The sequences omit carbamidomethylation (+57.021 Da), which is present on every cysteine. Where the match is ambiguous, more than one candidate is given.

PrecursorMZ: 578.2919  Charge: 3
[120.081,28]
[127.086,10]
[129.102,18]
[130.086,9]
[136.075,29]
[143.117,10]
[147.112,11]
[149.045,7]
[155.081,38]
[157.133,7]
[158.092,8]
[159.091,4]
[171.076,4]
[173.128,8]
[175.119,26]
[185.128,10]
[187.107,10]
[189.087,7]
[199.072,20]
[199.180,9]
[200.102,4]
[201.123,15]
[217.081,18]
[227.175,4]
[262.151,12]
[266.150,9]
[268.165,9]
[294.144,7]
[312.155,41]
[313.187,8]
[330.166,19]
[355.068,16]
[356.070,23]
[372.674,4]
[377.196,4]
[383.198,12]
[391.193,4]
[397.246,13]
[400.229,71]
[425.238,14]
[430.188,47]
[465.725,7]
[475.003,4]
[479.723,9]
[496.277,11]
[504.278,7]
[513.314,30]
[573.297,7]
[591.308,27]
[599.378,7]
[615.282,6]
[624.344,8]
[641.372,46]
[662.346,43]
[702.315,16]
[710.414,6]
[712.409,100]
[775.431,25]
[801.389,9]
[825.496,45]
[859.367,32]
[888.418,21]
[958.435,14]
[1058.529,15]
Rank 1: RGHTYEDVLASIESR (0.99)
Mods: none
Theoretical neutral mass: 1731.8540 Da
Intensity explained: 32%
Cleavages seen: 9 of 14
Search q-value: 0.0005
Specificity: one end was not made by the enzyme
Order not shown by the fragments: R1-E6
Peak identities: 175.119: y1, 262.151: y2, 391.193: y3, 504.278: y4, 591.308: y5, 662.346: y6, 775.431: y7, 372.674: b6²⁺, 859.367: b7, 430.188: b7²⁺, 958.435: b8, 479.723: b8²⁺, 158.092: y1-NH3, 573.297: y5-H2O, 312.155: int SIE-H2O, 330.166: int SIE, 136.075: imm Y

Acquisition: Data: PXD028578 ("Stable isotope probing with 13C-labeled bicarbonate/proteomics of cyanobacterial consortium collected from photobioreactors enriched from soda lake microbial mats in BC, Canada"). The sample is from Phormidium sp. OSCR. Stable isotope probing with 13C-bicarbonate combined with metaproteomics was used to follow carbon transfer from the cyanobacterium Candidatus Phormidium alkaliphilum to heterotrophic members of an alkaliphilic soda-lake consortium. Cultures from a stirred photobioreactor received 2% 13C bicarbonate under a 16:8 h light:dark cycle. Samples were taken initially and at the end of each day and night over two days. Sample details: material: cell pellet; treatment: 13C-bicarbonate (2% 13C); setting: stirred photobioreactor, 16:8 h light:dark. Protein cleavage by trypsin. Data were collected with HCD fragmentation on Q Exactive.